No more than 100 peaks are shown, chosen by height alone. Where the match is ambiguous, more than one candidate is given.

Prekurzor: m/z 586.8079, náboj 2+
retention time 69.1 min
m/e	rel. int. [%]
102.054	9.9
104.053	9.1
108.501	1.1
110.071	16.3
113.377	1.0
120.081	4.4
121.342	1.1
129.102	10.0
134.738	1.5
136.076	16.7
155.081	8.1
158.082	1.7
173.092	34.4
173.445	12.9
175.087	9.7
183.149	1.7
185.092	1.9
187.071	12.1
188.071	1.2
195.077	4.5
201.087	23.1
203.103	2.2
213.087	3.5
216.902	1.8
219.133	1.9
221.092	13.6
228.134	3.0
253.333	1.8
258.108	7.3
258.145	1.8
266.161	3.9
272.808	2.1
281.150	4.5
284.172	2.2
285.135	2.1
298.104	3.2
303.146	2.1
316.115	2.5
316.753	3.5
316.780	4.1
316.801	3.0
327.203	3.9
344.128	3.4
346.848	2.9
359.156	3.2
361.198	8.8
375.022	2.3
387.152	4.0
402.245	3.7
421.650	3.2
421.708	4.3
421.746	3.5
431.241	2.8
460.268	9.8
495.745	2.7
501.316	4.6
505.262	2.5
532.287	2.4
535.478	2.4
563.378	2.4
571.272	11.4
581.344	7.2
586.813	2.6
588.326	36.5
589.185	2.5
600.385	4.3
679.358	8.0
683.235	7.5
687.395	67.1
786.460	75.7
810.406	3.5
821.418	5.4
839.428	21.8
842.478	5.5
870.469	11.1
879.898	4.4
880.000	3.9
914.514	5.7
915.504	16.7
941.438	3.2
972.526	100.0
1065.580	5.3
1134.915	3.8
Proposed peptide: AEGEVVQVRW (99%)
Mods: none | Formula: C52H81N15O16 | Monoisotopic mass: 1171.5986 Da | Error: +2.3 ppm | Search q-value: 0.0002 | Source protein: Lysine-specific demethylase 4A (KDM4A, O75164) | Protein positions: 958-967 | Residues the ladder does not order: A1-E2, V6-Q7, R9-W10
Ion assignments: 102.054 is E immonium | 173.092 is a2 | 187.071 is internal EG | 201.087 is b2 | 228.134 is internal VQ | 258.108 is b3 | 298.104 is internal EGE-H2O | 316.115 is internal EGE | 327.203 is internal VVQ | 359.156 is a4 | 361.198 is y2 | 387.152 is b4 | 460.268 is y3 | 687.395 is y5 | 786.460 is y6 | 915.504 is y7 | 972.526 is y8

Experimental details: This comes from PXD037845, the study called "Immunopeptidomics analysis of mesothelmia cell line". Biological source: Homo sapiens. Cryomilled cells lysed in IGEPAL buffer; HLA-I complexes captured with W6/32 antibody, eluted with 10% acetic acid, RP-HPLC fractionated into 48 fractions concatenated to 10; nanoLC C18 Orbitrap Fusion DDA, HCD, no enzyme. Digestion enzyme: none used. Acquisition instrument: Orbitrap Fusion.